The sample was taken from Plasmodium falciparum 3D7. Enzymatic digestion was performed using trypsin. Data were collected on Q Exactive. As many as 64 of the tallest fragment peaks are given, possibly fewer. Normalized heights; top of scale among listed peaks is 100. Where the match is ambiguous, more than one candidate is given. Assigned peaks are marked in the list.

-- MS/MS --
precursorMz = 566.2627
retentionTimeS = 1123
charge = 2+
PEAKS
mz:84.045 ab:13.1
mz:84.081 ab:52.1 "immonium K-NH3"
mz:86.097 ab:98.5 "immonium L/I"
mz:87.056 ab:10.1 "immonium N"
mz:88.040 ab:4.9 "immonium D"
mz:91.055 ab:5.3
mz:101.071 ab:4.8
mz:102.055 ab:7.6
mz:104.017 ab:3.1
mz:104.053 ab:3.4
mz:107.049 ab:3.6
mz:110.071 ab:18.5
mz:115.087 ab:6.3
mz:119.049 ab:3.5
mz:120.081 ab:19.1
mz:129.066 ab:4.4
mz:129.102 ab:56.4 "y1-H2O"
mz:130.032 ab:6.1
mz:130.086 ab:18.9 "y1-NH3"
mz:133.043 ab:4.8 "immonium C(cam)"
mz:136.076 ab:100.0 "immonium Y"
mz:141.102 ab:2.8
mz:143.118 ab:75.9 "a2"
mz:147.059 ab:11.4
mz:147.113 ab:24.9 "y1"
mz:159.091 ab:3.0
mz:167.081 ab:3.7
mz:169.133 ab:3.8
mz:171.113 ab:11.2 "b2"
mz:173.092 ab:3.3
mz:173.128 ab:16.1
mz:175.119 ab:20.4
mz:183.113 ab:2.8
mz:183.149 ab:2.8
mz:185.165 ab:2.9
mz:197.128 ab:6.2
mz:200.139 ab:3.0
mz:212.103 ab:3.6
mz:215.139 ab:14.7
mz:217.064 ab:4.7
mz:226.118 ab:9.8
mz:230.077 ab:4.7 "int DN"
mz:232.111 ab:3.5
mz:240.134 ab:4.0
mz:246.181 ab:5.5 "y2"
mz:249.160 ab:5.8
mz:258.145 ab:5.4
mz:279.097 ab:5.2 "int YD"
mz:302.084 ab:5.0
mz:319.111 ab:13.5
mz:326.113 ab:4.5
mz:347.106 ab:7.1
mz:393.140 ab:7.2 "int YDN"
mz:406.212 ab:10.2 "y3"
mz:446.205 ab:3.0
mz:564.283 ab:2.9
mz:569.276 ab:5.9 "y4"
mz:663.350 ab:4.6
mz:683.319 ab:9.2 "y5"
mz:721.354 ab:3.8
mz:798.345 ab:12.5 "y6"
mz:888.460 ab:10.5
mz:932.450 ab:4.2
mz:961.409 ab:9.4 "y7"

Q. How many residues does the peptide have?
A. Peptide length = 9 residues.

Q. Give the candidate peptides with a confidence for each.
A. GIYDNYC(cam)VK (99%)

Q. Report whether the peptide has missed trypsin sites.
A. There are none.